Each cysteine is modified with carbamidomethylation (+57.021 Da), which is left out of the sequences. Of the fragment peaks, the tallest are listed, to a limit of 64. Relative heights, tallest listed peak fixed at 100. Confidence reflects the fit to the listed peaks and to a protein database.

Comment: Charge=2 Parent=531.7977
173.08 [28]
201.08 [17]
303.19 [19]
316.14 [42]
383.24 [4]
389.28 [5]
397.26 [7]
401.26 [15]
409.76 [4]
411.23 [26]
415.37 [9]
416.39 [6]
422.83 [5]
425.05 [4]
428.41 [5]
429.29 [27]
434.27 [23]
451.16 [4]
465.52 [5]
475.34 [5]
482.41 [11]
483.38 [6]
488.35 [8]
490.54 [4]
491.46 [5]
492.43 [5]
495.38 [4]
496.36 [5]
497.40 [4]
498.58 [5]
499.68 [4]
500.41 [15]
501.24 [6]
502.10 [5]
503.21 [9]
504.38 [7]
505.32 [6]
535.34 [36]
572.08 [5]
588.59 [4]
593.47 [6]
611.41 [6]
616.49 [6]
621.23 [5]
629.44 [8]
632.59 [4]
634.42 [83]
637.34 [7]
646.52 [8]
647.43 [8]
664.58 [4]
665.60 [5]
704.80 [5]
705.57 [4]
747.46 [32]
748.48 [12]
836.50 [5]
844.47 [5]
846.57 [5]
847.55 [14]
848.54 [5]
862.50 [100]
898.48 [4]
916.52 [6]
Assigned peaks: 173.08 [a2], 201.08 [b2], 303.19 [y2], 316.14 [b3], 401.26 [a4], 411.23 [b4-H2O], 429.29 [b4], 434.27 [y3], 488.35 [y8(2+)], 500.41 [a5], 535.34 [y4], 611.41 [b6-H2O], 629.44 [b6], 634.42 [y5], 747.46 [y6], 748.48 [y6 isotope], 844.47 [y7-H2O], 862.50 [y7], 898.48 [b8-H2O], 916.52 [b8]
Top hit: SLDLVTMK(fo)K (confidence 90%)
Elemental formula: C46H83N11O15S | Calculated mass: 1061.5791 Da | Explained intensity: 68% | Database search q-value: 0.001 | Neutral mass: 1061.581 Da

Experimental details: The biological source of the sample is Rattus norvegicus. Experimental condition: material: brain membranes; extract: affinity purified protein complexes, in-gel tryptic digest. Digestion protease: trypsin. Mass spectrometer used: LTQ Orbitrap Elite. Fragment m/z values are accurate only to about 0.5.